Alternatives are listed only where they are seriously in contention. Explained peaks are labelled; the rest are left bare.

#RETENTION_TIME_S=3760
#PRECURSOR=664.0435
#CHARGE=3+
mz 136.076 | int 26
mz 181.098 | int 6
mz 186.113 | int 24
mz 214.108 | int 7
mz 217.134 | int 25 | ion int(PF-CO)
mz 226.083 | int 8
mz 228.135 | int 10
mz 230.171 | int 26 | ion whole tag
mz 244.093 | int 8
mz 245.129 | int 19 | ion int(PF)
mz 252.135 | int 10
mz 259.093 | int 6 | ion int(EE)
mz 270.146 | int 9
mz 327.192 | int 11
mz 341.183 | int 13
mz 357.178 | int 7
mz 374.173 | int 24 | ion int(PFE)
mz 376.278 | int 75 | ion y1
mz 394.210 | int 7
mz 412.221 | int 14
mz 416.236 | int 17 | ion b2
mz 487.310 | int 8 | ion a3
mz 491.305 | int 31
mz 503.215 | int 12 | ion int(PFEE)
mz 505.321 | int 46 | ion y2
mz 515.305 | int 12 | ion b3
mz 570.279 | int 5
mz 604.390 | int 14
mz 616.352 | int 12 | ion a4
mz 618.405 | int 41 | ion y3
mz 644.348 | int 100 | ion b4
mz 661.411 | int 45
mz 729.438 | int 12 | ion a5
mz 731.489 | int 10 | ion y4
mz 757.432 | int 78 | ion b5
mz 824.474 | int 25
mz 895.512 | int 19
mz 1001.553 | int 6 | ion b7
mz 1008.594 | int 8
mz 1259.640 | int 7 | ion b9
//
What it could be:
#1 (tmt)-ADVEIPFEEILEK(tmt) - high
Chemical formula: C86[13C]8H150N16[15N]2O28
Calculated monoisotopic mass: 1989.1076 Da
Intensity explained: 64%
Backbone bonds with an ion: 9 of 12
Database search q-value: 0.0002
Species: Rattus norvegicus
Precursor neutral mass: 1989.109 Da

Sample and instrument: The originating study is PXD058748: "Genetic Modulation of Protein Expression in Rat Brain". Source organism: Rattus norvegicus. Sample details: material: whole brain. Proteins were cut into peptides with trypsin. Data were collected with HCD fragmentation on Orbitrap Fusion.